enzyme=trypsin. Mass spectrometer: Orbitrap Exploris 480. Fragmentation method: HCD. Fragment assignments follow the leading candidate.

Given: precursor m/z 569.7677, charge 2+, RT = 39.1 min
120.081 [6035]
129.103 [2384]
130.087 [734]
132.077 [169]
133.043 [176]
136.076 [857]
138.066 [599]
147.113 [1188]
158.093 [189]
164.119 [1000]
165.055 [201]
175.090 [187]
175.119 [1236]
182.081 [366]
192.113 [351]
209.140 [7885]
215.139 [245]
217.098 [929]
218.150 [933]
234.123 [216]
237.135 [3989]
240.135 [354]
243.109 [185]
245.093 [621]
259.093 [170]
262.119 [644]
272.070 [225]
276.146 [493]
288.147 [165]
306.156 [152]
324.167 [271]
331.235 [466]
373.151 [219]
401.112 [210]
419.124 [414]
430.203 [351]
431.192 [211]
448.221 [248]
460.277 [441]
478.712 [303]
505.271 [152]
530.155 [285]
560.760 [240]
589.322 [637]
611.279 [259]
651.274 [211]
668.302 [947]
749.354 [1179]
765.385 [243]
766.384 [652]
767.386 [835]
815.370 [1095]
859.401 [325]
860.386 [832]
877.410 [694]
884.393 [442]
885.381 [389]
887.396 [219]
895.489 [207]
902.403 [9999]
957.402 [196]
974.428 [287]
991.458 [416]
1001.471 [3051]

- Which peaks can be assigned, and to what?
  y1 = 175.119, y5 = 611.279, y6 = 668.302, y7 = 815.370, y8 = 902.403, y9 = 1001.471, b2 = 237.135, b3 = 324.167, y1-17 = 158.093, y4-18 = 430.203, y4-17 = 431.192, y6-17 = 651.274, y8-18 = 884.393, y8-17 = 885.381, b3-18 = 306.156, a2 = 209.140, prec-18^2+ = 560.760, immonium F = 120.081, immonium Y = 136.076

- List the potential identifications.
  HVSFGYGSER (0.99)

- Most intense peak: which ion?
  m/z 902.403 = y8; the last 8 residues (SFGYGSER), charge 1+.

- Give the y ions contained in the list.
  y1, y5, y6, y7, y8 and y9.

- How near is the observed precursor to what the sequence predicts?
  From the calculated m/z, 569.7674, an error of +0.5 ppm follows.